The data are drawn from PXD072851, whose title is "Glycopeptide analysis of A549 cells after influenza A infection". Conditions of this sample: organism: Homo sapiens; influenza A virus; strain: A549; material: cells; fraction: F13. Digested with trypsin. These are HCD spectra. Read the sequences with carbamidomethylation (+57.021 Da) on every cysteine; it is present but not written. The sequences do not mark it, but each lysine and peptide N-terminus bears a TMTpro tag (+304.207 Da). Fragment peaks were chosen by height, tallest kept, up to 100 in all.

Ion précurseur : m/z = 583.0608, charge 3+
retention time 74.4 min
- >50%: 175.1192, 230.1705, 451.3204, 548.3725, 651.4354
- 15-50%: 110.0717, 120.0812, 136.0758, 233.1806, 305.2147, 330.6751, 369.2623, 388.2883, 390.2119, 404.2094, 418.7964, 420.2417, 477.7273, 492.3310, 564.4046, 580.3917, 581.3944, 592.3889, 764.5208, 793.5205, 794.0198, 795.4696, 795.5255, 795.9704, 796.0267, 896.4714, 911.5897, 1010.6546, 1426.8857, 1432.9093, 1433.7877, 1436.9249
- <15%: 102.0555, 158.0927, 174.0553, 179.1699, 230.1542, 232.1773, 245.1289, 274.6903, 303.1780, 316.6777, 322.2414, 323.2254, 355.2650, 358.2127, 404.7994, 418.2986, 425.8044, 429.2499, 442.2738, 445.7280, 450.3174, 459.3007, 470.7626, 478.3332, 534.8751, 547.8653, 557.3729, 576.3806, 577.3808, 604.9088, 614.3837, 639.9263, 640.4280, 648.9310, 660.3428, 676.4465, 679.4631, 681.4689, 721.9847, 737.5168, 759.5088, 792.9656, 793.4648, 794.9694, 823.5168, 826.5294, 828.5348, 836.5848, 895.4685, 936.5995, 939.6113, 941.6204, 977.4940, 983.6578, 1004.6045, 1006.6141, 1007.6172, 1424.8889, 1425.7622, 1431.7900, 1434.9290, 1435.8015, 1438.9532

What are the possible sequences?
  KVFLSIK - 99%

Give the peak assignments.
120.0812	imm. F
305.2147	tag ion
369.2623	b1^2
418.7964	b2^2
451.3204	y1
492.3310	b3^2
564.4046	y2
577.3808	parent-NH3^3
592.3889	b5^2
639.9263	b6-H2O^2
640.4280	b6-H2O^2 13C
648.9310	b6^2
651.4354	y3
737.5168	b1
764.5208	y4
836.5848	b2
911.5897	y5
983.6578	b3
1010.6546	y6